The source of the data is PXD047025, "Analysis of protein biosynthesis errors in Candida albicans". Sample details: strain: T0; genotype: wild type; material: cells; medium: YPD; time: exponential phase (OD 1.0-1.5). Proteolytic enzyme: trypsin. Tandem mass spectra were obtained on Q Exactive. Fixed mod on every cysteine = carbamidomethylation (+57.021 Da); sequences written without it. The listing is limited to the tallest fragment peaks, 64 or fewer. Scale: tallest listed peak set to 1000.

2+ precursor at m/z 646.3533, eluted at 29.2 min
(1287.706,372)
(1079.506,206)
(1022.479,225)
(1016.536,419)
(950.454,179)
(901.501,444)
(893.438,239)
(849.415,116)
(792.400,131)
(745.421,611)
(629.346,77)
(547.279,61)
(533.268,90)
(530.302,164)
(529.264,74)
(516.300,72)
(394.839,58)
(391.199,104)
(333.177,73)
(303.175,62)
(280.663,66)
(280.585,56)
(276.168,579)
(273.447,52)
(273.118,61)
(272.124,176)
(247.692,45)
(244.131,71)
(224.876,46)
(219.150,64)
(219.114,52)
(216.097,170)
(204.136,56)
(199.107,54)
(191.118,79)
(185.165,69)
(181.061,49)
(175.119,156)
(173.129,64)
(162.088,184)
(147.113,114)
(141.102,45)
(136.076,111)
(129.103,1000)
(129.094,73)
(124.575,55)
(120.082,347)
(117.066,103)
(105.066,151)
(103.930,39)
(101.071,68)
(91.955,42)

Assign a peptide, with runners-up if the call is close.
FKDGVVIAADTR
Posterior probability: 99%

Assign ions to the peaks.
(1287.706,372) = ?
(1079.506,206) = ?
(1022.479,225) = ?
(1016.536,419) = b10
(950.454,179) = ?
(901.501,444) = b9
(893.438,239) = ?
(849.415,116) = ?
(792.400,131) = ?
(745.421,611) = y7
(629.346,77) = ?
(547.279,61) = b5
(533.268,90) = y5
(530.302,164) = ?
(529.264,74) = ?
(516.300,72) = ?
(394.839,58) = ?
(391.199,104) = b3
(333.177,73) = ?
(303.175,62) = ?
(280.663,66) = ?
(280.585,56) = ?
(276.168,579) = b2
(273.447,52) = ?
(273.118,61) = ?
(272.124,176) = internal-DGV
(247.692,45) = ?
(244.131,71) = ?
(224.876,46) = ?
(219.150,64) = ?
(219.114,52) = ?
(216.097,170) = ?
(204.136,56) = ?
(199.107,54) = ?
(191.118,79) = ?
(185.165,69) = ?
(181.061,49) = ?
(175.119,156) = y1
(173.129,64) = ?
(162.088,184) = ?
(147.113,114) = ?
(141.102,45) = ?
(136.076,111) = ?
(129.103,1000) = ?
(129.094,73) = ?
(124.575,55) = ?
(120.082,347) = immonium F
(117.066,103) = ?
(105.066,151) = ?
(103.930,39) = ?
(101.071,68) = ?
(91.955,42) = ?

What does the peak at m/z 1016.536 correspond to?
m/z 1016.536 is labelled b10, which refers to the first 10 residues (FKDGVVIAAD), charge 1+.

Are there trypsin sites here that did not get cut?
Missed sites: 1, after K2.